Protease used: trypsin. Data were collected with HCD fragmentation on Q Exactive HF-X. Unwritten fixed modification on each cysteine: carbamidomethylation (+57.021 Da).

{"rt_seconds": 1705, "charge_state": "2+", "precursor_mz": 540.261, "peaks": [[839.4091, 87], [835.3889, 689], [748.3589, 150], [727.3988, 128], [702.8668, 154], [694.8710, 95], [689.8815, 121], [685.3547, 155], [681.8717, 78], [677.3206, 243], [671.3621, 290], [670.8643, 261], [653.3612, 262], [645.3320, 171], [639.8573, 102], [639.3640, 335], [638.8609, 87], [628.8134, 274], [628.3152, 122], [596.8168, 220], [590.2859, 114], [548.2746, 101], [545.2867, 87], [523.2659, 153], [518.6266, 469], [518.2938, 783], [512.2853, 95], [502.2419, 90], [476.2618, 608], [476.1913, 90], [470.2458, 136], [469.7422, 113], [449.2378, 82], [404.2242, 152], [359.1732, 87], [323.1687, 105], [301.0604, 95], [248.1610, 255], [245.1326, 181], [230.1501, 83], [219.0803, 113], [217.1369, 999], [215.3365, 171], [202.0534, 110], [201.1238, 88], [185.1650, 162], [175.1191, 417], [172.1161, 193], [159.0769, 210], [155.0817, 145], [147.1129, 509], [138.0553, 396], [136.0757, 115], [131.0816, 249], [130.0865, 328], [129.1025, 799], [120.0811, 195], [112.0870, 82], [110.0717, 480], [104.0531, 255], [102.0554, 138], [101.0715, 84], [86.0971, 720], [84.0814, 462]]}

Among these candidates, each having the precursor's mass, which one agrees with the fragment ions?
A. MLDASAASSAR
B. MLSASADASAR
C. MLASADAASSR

B

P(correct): 99%
Assigned peaks: 175.1191 y1; 404.2242 y4; 590.2859 y6; 677.3206 y7; 748.3589 y8; 835.3889 y9; 245.1326 b2; 217.1369 a2; 86.0971 L/I immonium; 104.0531 M immonium; 112.0870 R-NH3 immonium